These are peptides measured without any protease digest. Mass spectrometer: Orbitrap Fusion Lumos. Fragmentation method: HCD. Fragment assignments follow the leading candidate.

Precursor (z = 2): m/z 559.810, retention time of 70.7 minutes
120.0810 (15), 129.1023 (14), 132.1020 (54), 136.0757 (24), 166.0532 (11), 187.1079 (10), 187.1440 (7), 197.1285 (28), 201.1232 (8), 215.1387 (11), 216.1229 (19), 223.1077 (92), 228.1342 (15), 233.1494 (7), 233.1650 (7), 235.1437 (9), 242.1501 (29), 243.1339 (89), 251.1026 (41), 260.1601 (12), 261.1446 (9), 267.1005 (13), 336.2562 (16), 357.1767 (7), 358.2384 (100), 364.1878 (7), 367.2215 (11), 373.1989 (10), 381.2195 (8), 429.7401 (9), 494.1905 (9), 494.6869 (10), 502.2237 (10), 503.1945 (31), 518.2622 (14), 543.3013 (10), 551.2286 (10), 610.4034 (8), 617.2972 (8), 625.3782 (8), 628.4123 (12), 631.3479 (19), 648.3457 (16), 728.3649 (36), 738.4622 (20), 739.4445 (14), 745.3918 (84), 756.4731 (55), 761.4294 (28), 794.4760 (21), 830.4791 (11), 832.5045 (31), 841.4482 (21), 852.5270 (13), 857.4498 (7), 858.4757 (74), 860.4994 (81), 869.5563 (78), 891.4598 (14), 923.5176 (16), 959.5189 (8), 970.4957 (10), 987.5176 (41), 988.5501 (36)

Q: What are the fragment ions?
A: y1 +I = 132.1020, y2 +E = 261.1446, b4 = 518.2622, b5 +L = 631.3479, b6 +N = 745.3918, b6 2+ = 373.1989, b7 +L = 858.4757, b7 2+ = 429.7401, b8 +E = 987.5176, y2-H2O = 243.1339, b6-NH3 = 728.3649, b7-CH4SO = 794.4760, b7-NH3 = 841.4482, b8-CH4SO = 923.5176, b8-NH3 = 970.4957, a7 = 830.4791, a8 = 959.5189, int. ELN = 357.1767

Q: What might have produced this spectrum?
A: KLM[+15.9949]ELNLEI
Est. probability: 0.99
Next best: none
Apparently also in the isolation window: SYIQRLVQI (2+, m/z 560.33): b2 = 251.1026, y2 = 260.1601, b3 = 364.1878, y5 = 628.4123, b5 = 648.3457, y6 = 756.4731, b6 = 761.4294, b7 = 860.4994, y7 = 869.5563